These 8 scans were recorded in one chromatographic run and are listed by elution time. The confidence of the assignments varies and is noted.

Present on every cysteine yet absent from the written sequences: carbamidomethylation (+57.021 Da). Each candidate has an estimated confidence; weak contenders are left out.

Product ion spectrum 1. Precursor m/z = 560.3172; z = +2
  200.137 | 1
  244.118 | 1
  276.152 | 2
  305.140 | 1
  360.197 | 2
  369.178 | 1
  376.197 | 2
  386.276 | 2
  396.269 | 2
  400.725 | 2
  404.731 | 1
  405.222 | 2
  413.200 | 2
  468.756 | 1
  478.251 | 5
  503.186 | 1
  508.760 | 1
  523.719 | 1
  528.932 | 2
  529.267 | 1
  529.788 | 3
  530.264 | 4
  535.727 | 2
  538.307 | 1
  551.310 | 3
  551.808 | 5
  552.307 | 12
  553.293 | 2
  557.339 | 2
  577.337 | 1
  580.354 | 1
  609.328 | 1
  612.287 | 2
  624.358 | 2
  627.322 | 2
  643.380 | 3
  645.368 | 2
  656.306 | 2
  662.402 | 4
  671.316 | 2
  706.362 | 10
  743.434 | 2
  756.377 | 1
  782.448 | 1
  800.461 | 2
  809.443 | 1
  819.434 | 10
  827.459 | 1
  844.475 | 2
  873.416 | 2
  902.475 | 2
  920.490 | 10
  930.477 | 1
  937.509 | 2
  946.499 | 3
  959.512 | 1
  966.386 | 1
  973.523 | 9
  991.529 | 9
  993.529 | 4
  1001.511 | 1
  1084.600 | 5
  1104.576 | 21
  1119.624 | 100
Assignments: b_2 at 200.137; y_2 at 276.152; y_4 at 478.251; prec-H2O²⁺ at 551.310; prec-NH3²⁺ at 551.808; y_6 at 706.362; b_7 at 743.434; y_7 at 819.434; b_8-NH3 at 827.459; b_8 at 844.475; y_8-H2O at 902.475; y_8 at 920.490; b_9 at 973.523; y_9 at 991.529; prec at 1119.624
Peptide matches:
  KATIEVTTEK 99%
Calculated mass: 1118.6183 Da

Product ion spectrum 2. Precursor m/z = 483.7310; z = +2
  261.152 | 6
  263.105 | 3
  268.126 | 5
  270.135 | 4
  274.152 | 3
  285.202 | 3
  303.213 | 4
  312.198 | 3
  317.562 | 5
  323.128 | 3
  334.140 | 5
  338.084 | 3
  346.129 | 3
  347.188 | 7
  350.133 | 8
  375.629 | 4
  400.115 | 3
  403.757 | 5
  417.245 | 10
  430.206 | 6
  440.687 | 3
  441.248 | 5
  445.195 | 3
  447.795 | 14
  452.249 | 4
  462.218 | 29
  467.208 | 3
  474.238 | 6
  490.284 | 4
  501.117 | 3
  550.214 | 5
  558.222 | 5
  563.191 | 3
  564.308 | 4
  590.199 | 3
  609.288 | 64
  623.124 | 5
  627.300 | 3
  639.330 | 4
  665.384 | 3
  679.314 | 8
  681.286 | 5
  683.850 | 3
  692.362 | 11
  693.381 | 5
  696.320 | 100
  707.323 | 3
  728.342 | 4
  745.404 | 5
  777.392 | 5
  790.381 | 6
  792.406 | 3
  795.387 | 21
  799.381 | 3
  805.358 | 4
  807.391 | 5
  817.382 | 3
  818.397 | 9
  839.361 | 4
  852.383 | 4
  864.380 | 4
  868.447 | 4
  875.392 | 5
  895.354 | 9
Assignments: int. FDA at 334.140; y_3 at 347.188; int. SFD at 350.133; y_4-NH3 at 445.195; y_4 at 462.218; y_5 at 609.288; y_6 at 696.320; y_7 at 795.387
Peptide matches:
  GNVSFDAEK 99%
Calculated mass: 965.4454 Da

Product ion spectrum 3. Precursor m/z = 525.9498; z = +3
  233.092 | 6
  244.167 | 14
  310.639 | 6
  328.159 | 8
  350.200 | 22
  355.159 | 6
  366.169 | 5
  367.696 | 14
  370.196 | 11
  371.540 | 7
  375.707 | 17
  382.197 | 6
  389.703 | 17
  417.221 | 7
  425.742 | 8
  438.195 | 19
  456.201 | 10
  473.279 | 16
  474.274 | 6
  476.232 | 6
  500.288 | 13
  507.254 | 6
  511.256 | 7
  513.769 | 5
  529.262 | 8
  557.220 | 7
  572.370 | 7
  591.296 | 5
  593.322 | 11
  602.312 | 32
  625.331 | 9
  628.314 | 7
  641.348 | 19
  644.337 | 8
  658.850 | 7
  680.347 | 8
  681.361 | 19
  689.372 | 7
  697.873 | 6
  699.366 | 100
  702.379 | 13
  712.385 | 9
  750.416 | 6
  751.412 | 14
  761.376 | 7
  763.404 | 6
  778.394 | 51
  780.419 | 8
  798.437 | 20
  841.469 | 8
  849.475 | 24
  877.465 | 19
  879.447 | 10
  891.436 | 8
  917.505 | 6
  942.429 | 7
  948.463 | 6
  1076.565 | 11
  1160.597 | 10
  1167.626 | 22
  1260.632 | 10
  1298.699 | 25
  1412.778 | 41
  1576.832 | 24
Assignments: y_2 at 244.167; int. PEGA at 355.159; b_6²⁺ at 389.703; y_5 at 473.279; y_11²⁺ at 593.322; y_6 at 602.312; b_5 at 641.348; y_7-H2O at 681.361; y_13-H2O²⁺ at 697.873; y_7 at 699.366; b_6-NH3 at 761.376; b_6 at 778.394; y_8-H2O at 780.419; y_8 at 798.437; a_7 at 849.475; b_7 at 877.465; b_10 at 1160.597; y_11-H2O at 1167.626; y_12 at 1298.699; y_13 at 1412.778
Peptide matches:
  YNIHLHVPEGATPK 99%
Calculated mass: 1574.8205 Da

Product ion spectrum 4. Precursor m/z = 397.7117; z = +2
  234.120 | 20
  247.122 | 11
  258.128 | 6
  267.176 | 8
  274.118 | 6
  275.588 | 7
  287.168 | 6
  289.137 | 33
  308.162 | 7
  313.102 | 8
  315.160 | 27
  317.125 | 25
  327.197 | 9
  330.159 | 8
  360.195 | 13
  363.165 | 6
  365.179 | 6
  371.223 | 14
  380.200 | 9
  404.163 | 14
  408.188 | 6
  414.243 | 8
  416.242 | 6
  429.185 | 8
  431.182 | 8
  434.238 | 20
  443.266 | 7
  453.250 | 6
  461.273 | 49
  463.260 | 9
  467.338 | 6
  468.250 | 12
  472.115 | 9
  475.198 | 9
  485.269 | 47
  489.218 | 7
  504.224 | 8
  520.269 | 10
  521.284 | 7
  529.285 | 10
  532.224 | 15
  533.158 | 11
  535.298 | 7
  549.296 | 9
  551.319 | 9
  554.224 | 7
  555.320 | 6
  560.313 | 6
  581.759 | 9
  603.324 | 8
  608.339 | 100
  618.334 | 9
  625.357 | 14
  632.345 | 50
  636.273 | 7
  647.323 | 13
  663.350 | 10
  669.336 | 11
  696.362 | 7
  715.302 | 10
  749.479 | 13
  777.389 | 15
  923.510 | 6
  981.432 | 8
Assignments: y_5-H2O at 443.266; y_5 at 461.273; y_6 at 608.339
Peptide matches:
  WFSAGVK 90%
Calculated mass: 793.4123 Da

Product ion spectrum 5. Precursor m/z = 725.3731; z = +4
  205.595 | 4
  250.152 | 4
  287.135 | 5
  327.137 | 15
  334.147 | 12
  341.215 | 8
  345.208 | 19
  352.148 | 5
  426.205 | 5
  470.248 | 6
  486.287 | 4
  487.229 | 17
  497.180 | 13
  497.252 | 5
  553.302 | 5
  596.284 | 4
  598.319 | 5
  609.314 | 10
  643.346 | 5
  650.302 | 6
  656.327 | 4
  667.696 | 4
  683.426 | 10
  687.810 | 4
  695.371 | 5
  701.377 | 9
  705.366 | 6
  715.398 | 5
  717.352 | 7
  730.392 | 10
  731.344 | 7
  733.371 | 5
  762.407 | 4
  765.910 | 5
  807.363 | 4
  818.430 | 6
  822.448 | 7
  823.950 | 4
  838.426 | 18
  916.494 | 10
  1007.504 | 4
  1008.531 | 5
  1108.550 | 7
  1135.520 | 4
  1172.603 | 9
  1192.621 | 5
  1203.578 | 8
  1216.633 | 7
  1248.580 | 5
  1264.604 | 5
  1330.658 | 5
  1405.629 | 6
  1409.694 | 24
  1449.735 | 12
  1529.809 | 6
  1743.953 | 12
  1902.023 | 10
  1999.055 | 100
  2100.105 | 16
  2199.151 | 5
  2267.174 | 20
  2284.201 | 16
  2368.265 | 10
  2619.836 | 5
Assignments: y_2-NH3 at 287.135; b_3 at 352.148; int. PASTLQ at 598.319; y_13²⁺ at 701.377; y_6 at 705.366; y_22³⁺ at 762.407; y_7 at 818.430; y_23²⁺ at 1192.621; y_11 at 1216.633; prec²⁺ at 1449.735; y_14 at 1529.809; y_16 at 1743.953; y_18 at 1902.023; y_19 at 1999.055; y_20 at 2100.105; y_22-H2O at 2267.174
Peptide matches:
  STYYVANTPASTLQGKPAMVITDGKER 90%
Calculated mass: 2897.4593 Da

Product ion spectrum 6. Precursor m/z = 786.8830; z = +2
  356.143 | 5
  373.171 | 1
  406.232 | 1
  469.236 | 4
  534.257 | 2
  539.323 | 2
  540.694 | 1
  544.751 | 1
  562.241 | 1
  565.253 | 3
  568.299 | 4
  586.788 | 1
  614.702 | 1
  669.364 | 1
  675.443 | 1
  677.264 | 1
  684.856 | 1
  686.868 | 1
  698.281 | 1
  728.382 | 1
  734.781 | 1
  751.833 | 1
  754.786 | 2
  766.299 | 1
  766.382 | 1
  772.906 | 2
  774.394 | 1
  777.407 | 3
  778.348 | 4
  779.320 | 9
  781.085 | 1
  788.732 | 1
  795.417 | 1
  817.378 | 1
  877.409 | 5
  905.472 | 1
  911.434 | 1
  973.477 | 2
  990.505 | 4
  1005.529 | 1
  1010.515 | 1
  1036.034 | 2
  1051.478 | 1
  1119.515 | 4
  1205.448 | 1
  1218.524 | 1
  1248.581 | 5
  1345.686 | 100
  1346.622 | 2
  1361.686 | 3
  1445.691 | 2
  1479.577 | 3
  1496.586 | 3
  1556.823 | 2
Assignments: b_6-H2O at 565.253; b_8-H2O at 777.407; y_6 at 778.348; b_8 at 795.417; y_7 at 877.409; y_8-NH3 at 973.477; y_8 at 990.505; y_9 at 1119.515; y_10 at 1248.581
Peptide matches:
  AGVPEELVEDEMVR 90%
Calculated mass: 1571.7501 Da

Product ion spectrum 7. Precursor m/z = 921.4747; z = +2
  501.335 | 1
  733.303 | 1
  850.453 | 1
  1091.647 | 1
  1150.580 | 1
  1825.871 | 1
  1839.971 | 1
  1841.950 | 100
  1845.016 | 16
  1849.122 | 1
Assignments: y_4 at 501.335; b_6-H2O at 733.303; y_7 at 850.453; y_9 at 1091.647; prec at 1841.950
Peptide matches:
  YEEETVLKDFSLQIK 60%

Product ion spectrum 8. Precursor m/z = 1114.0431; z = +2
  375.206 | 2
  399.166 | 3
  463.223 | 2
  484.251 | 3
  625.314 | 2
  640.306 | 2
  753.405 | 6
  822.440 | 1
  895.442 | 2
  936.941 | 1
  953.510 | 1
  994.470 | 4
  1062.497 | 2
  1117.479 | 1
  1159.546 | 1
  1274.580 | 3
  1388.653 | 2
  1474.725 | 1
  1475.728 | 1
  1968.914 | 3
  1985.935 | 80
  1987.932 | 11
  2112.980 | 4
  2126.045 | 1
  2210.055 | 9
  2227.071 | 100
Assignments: y_3 at 375.206; int. PWD at 399.166; b_5 at 640.306; b_6 at 753.405; y_8 at 895.442; b_8 at 953.510; y_10 at 1159.546; y_11 at 1274.580; y_17-NH3 at 1968.914; y_17 at 1985.935; prec at 2227.071
Peptide matches:
  IQPWDLSIDYTGNVYSPMK 90%
Calculated mass: 2226.0667 Da

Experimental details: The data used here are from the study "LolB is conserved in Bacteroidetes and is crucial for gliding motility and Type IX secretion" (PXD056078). The biological material was derived from Flavobacterium johnsoniae. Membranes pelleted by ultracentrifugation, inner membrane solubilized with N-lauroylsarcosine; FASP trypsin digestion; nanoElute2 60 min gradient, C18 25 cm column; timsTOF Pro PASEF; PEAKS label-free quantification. Digest: trypsin. The instrument was timsTOF Pro.